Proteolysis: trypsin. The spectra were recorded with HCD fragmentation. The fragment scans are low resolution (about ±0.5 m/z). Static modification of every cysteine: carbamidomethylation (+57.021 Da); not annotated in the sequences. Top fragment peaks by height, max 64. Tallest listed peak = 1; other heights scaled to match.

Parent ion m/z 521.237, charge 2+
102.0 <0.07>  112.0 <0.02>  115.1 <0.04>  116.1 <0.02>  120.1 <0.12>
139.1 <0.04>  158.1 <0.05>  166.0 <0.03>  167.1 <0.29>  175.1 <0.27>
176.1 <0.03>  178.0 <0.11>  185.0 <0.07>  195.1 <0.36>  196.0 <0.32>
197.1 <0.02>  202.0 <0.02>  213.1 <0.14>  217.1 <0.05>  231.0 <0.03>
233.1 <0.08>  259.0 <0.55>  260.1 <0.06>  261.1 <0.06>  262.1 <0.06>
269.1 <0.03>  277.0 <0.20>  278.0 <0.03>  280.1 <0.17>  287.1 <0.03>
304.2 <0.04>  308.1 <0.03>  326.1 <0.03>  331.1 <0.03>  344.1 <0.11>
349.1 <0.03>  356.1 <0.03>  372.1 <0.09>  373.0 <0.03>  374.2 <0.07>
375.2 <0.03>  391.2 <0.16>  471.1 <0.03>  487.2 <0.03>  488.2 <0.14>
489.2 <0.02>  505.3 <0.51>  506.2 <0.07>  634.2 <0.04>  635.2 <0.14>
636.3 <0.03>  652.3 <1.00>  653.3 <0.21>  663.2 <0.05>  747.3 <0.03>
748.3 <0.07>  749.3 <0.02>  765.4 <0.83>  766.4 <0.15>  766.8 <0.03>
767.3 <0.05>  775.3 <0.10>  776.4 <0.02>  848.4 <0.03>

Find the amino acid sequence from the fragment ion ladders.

The 2+ precursor at m/z 521.237 corresponds to a neutral mass of 1040.459 Da.

y ladder as read from the C-terminus, with water plus a proton (19.018) as the base:
y1 175.1: +156.1 = R
y2 304.2: +129.1 = E
y3 391.2: +87.0 = S
y4 505.3: +114.1 = N
y5 652.3: +147.0 = F
y6 765.4: +113.1 = L/I
The gap from the last y ion to the whole peptide (MH+) is 276.1, which corresponds to a mass that would fit E + F, or E + M(+15.99), or L/I + Y

The steps fix <gap 276.1>LFNSER, where a mass stands for residues that they leave open. Mass does not tell L from I, so L stands for either.

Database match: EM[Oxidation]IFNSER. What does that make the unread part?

276.1: EM[Oxidation], 276.078 by calculation
Whole peptide: calculated 1040.460 Da, measured 1040.459.

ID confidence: very strong, 99%
Identified fragments: 175.1 is y1, 304.2 is y2, 391.2 is y3, 505.3 is y4, 652.3 is y5, 765.4 is y6, 277.0 is b2, 158.1 is y1-NH3, 287.1 is y2-NH3, 487.2 is y4-H2O, 488.2 is y4-NH3, 635.2 is y5-NH3, 747.3 is y6-H2O, 259.0 is b2-H2O, 372.1 is b3-H2O, 102.0 is a1, 120.1 is imm F, 373.0 is b3-H2O isotope, 489.2 is y4-NH3 isotope, 506.2 is y4 isotope, 636.3 is y5-NH3 isotope, 653.3 is y5 isotope, 766.4 is y6 isotope